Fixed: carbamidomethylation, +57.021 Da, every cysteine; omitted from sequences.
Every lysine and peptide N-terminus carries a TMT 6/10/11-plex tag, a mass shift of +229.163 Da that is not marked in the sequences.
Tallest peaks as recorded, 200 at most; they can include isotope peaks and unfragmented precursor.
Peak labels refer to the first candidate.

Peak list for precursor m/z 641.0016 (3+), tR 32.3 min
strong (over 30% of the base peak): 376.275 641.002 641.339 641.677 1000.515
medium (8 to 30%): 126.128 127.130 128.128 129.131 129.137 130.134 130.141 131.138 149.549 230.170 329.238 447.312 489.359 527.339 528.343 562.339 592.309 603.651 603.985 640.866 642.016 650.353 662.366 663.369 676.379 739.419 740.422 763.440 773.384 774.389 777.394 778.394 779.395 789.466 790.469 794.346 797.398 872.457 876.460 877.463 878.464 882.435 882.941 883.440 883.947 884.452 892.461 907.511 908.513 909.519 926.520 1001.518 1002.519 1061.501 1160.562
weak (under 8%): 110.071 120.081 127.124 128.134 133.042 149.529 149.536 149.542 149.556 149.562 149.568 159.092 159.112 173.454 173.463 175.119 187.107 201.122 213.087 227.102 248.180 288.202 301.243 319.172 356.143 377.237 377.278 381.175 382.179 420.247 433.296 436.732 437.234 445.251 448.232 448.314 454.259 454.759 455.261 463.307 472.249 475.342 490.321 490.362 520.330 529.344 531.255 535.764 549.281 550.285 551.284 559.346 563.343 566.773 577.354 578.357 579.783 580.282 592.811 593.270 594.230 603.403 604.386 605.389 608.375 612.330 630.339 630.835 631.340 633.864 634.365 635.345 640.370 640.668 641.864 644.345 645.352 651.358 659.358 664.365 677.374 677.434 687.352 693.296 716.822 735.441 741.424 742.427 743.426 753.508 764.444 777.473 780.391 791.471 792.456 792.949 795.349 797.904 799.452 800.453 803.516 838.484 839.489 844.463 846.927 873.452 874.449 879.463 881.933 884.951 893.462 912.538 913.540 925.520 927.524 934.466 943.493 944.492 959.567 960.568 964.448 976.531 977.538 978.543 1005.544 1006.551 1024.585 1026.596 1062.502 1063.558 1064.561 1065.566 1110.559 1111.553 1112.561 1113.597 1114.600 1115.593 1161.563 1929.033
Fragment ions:
175.12: y1
319.17: y3
594.23: y5
693.30: y6
794.35: y7
964.45: y9
1061.50: y10
531.26: y10++
579.78: y11++
377.24: b1
490.32: b2
650.35: b3
763.44: b4
735.44: a4
641.00: parent+++
120.08: imm F
133.04: imm C(cam)
230.17: whole tag
126.13: tag reporter
127.12: tag reporter
127.13: tag reporter
128.13: tag reporter
128.13: tag reporter
129.13: tag reporter
129.14: tag reporter
130.13: tag reporter
130.14: tag reporter
131.14: tag reporter
580.28: y11++ 13C
641.34: parent+++ 13C
641.68: parent+++ 13C2
642.02: parent+++ 13C3
651.36: b3 13C
764.44: b4 13C
795.35: y7 13C
1062.50: y10 13C
Proposed sequence: FLCLPPGITVCDSGR - 0.90
Molecular formula: C81[13C]4H138N21[15N]O24S2; Precursor mass error: +1.5 ppm; Matched intensity: 30%; Backbone bonds with an ion: 11 of 14; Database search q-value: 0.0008; Protein: Vacuolar protein sorting-associated protein 11 homolog (VPS11, Q9H270); Protein positions: 42-56; Residues whose order the peaks leave open: G7-I8, C11-D12, S13-G14

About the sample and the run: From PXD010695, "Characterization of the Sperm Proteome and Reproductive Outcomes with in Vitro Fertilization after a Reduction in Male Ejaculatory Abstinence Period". The sample derives from Homo sapiens. Proteolytic enzyme: trypsin. Spectra were recorded on Orbitrap Fusion using HCD fragmentation.